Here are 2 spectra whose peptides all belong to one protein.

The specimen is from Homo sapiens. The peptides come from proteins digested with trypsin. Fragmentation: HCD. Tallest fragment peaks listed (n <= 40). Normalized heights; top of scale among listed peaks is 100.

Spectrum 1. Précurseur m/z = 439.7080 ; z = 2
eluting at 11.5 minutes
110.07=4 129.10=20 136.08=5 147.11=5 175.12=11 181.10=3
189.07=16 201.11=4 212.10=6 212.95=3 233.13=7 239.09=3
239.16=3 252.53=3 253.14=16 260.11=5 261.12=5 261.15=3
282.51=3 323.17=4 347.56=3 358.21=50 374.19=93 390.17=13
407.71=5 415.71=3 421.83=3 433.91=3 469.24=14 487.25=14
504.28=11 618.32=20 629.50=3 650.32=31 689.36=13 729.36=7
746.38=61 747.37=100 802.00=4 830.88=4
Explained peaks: y1 +K 147.11, y3 +PN 358.21, y4 +E 487.25, y5 +Y 650.32, y6 +P 747.37, y6++ 374.19, y1-H2O 129.10, y4-H2O 469.24, y6-H2O 729.36, a2 201.11, PN internal 212.10, PY-CO internal 233.13, PY internal 261.12, PYE internal 390.17, imm. Y 136.08
Peptide matches:
1. MPYEPNK (99%)

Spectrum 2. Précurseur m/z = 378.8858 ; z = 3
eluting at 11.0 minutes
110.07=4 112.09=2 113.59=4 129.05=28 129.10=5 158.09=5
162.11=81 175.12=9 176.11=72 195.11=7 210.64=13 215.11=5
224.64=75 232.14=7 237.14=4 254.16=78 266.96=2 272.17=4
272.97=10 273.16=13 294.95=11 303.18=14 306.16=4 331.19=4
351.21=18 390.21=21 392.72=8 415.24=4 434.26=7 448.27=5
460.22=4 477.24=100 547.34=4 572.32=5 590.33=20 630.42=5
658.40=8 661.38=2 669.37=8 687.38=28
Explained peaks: y1 +R 175.12, y2 +G 232.14, y3 +A 303.18, y4 +S 390.21, y5 +S 477.24, y6 +L 590.33, y7 +P 687.38, y8++ +P 392.72, b2 +RP 254.16, b3 +P 351.21, b3++ 176.11, b4 +P 448.27, b4++ 224.64, b5++ +P 273.16, b6 +L 658.40, y1-NH3 158.09, y2-NH3 215.11, y5-NH3 460.22, y6-H2O 572.32, y7-H2O 669.37, b2-NH3 237.14, PP internal 195.11, imm. R-NH3 112.09
Peptide matches:
1. RPPPPLSSAGR (99%)

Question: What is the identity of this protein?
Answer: AT-rich interactive domain-containing protein 1B (ARID1B, Q8NFD5).